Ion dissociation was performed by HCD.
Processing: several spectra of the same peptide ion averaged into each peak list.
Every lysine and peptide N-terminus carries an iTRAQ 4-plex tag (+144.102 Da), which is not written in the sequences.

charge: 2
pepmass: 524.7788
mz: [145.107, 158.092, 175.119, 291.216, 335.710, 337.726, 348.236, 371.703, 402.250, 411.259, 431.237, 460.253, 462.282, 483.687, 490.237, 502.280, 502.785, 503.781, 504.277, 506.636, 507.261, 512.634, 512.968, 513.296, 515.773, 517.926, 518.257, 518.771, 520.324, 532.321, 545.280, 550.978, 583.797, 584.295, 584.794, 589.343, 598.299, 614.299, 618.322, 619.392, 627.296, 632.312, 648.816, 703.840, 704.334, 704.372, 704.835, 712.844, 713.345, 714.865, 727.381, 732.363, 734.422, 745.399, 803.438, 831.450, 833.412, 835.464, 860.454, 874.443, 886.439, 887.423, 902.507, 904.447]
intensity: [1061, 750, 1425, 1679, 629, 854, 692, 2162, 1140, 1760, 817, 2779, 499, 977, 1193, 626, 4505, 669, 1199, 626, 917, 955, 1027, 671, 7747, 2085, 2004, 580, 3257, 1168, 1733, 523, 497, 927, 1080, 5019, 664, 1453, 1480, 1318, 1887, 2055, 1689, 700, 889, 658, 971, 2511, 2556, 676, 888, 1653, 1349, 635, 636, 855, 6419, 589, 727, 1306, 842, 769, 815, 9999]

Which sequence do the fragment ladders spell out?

Precursor record: m/z 524.7788 | charge 2+ | neutral mass 1047.543 Da.

y series read C-terminus first; origin at water plus a proton (19.018):
y1 175.119: +156.101 = R
y? 504.277: +329.158 = a gap, not read here
y? 618.322: +114.045 = N
y? 732.363: +114.041 = N
y? 833.412: +101.049 = T
Remainder from the last y ion to MH+: 215.14 = A with the terminal +144.10

b ions, from the N-terminus, starting at a proton (1.007):
b? 431.237: +430.230 = a gap, not read here
b? 545.280: +114.043 = N
b? 632.312: +87.032 = S
b? 745.399: +113.087 = L/I
b? 874.443: +129.044 = E
End of the b ladder to MH+ - H2O: 156.10 = R

The peptide that matches is ATNNSLER, with a calculated mass of 1047.543 Da. Telling L from I takes more than these masses.

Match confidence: 99%
Explained peaks: 145.107 is intact tag; 158.092 is y(1)-NH3; 175.119 is y(1); 431.237 is b(3); 504.277 is y(4); 515.773 is prec-H2O(2+); 545.280 is b(4); 614.299 is b(5)-H2O; 618.322 is y(5); 632.312 is b(5); 727.381 is b(6)-H2O; 732.363 is y(6); 745.399 is b(6); 833.412 is y(7); 874.443 is b(7)